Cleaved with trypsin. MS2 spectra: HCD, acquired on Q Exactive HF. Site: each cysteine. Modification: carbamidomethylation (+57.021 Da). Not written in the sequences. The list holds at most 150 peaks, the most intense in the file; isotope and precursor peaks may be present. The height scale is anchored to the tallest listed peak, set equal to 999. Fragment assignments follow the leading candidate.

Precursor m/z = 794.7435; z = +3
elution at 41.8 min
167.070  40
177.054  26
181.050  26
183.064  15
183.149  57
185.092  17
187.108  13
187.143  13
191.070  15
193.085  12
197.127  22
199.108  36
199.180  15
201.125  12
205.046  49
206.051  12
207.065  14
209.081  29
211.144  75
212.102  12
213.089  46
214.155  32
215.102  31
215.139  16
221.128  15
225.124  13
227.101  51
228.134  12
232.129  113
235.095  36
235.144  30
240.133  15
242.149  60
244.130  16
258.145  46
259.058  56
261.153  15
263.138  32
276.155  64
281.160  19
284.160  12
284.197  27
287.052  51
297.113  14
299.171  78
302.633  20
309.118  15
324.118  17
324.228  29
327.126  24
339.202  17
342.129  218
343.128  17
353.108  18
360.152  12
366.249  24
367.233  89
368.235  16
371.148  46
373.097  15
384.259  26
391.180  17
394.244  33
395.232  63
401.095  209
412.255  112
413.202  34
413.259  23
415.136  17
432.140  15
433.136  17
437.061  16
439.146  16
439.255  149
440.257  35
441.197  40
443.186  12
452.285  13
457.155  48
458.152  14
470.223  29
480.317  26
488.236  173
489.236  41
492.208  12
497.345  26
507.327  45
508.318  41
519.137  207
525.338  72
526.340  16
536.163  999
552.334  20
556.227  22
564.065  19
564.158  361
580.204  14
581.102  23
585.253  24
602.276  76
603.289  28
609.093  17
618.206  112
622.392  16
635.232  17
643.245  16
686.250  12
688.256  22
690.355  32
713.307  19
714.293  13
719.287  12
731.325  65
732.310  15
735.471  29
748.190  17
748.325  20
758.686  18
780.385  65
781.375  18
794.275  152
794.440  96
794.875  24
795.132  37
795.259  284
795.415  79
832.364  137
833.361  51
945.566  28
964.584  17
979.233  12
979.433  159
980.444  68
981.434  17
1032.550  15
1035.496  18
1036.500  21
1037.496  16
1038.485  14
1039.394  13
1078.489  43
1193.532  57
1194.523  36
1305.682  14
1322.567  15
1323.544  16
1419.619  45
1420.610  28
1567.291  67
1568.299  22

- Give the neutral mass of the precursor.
  Taking the proton mass 1.00728 off the m/z and then multiplying by 3 gives 2381.209 Da.

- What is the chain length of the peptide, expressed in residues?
  Residues: 21.

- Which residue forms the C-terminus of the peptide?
  K = lysine.

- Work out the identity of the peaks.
  276.155  y2+
391.180  y3+
488.236  y4+
602.276  y5+
731.325  y6+
832.364  y7+
979.433  y8+
1078.489  y9+
1193.532  y10+
1322.567  y11+
1419.619  y12+
242.149  b2+
299.171  b3+
412.255  b4+
525.338  b5+
622.392  b6+
735.471  b7+
258.145  y2-H2O+
470.223  y4-H2O+
585.253  y5-NH3+
713.307  y6-H2O+
714.293  y6-NH3+
225.124  b2-NH3+
281.160  b3-H2O+
394.244  b4-H2O+
395.232  b4-NH3+
507.327  b5-H2O+
508.318  b5-NH3+
945.566  b9-H2O+
214.155  a2+
384.259  a4+
497.345  a5+
284.197  internal LGI
324.118  internal DPE-H2O
324.228  internal IIP
342.129  internal DPE
439.255  internal PLLD
441.197  internal PEDV
457.155  internal DPED
492.208  internal FTEN
413.259  b4+ isotope
440.257  internal PLLD isotope
489.236  y4+ isotope
526.340  b5+ isotope
833.361  y7+ isotope
980.444  y8+ isotope
1420.610  y12+ isotope

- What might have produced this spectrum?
  * QLGIIPLLDPEDVFTENPDEK	almost certain

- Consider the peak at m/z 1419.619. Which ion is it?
  m/z 1419.619 corresponds to y12+, i.e. the last 12 residues (PEDVFTENPDEK), charge 1+.

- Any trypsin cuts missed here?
  There are none.

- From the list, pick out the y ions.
  y2, y3, y4, y5, y6, y7, y8, y9, y10, y11 and y12.